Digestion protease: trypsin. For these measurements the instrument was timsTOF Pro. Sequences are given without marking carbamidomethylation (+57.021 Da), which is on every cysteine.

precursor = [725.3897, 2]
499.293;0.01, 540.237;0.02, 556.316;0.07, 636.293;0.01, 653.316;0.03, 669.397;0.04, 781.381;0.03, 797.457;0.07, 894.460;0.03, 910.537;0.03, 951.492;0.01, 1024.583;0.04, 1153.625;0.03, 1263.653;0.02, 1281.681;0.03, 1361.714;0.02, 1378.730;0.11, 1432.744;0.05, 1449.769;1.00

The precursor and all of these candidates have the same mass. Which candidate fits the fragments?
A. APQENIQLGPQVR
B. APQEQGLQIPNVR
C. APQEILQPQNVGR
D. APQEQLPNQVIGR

A. Count of matched b and y ions: 14 for A, 4 for B, 4 for C and 4 for D.

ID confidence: very high, 99%
What each peak is: 1449.769: precursor, 1378.730: y12, 797.457: y7, 556.316: y5, 669.397: y6, 1024.583: y9, 1281.681: y11, 653.316: b6, 1153.625: y10, 910.537: y8, 894.460: b8, 781.381: b7, 540.237: b5, 1361.714: y12-NH3, 951.492: b9, 499.293: y4, 636.293: b6-NH3